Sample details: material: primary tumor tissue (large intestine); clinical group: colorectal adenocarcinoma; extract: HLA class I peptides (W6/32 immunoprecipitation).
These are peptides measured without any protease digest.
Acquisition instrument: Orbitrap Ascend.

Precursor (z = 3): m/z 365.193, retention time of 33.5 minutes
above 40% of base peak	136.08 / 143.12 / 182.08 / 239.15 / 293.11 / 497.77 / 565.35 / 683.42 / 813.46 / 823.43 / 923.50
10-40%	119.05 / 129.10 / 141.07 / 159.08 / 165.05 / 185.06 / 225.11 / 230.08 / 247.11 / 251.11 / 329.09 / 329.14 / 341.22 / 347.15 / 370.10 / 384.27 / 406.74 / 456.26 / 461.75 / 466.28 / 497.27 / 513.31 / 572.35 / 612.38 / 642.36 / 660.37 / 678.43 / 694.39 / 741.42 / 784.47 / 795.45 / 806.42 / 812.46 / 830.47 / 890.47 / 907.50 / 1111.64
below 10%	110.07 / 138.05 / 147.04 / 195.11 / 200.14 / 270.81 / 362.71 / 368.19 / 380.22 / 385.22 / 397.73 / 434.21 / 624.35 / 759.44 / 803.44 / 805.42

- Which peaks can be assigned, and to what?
  182.08 [y1], 466.28 [y3], 565.35 [y4], 678.43 [y5], 907.50 [y7], 890.47 [y7-NH3], 159.08 [a2], 136.08 [imm(Y)]

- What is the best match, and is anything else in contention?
  GEDNIVRKY
Conf.: confident
Other contenders: none